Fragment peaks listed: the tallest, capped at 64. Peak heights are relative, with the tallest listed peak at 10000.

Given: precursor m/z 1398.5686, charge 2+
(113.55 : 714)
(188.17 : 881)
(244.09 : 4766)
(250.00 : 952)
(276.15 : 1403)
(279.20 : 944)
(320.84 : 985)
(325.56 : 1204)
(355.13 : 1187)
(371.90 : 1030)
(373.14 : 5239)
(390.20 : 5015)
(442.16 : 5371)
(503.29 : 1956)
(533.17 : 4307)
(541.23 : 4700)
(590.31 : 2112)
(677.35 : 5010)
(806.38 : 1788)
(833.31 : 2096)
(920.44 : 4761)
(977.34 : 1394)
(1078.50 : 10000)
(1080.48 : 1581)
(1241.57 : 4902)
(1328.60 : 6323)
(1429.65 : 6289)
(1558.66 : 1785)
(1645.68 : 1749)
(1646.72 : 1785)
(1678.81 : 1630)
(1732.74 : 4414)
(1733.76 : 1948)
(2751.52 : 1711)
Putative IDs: {"DQEC(cam)VNSC(cam)ASSETSYGTNESSLNEK": 0.99}
Modifications: carbamidomethylation on C4 and carbamidomethylation on C8
Elemental formula: C108H170N32O51S2
Calculated mass: 2795.1134 Da
Share of listed intensity explained: 70%
Bond coverage: 16 of 24
Protein's organism: Homo sapiens
Neutral mass: 2795.123 Da
Stretches of unproven order: D1-Q2, V5-S7, C8-A9, S10-E12, G16-T17, E24-K25
Labelled peaks: y2 (276.15), y3 (390.20), y4 (503.29), y5 (590.31), y6 (677.35), y7 (806.38), y8 (920.44), y10 (1078.50), y11 (1241.57), y12 (1328.60), y13 (1429.65), y16 (1732.74), b2 (244.09), b3 (373.14), b4 (533.17), b7 (833.31), b3-H2O (355.13)

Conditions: The sample originates from Homo sapiens. Experimental condition: strain: HEK293T; material: cells; method: Q Exactive, data-dependent MS/MS. Cleaved with trypsin. Frag. method: HCD.